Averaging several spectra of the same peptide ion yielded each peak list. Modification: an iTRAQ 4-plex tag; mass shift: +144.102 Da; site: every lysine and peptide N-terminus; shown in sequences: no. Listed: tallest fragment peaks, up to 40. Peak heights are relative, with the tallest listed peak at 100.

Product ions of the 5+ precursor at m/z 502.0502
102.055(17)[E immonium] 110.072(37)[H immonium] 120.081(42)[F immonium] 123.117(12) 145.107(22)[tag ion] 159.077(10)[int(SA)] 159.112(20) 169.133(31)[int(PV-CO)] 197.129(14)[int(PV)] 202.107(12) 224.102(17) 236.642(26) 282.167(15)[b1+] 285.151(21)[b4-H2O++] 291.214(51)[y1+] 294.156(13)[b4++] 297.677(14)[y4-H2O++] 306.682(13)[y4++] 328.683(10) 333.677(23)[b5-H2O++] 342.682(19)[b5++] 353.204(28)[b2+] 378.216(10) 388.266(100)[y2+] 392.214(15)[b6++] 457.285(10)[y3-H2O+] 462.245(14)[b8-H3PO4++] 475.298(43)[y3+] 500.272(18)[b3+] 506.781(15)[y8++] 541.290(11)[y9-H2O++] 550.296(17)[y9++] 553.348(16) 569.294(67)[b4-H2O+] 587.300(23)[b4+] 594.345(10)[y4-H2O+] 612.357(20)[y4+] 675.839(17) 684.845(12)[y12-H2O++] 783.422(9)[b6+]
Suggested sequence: HAFSPVAS[Phospho]VESASGETLHSPK
Match probability: 0.65
Alternative assignments: HAFSPVASVESAS[Phospho]GETLHSPK, 0.15; HAFSPVASVES[Phospho]ASGETLHSPK, 0.15
The site of the modification is ambiguous.

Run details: The sample was prepared from Mus musculus. Spectra were acquired by HCD fragmentation.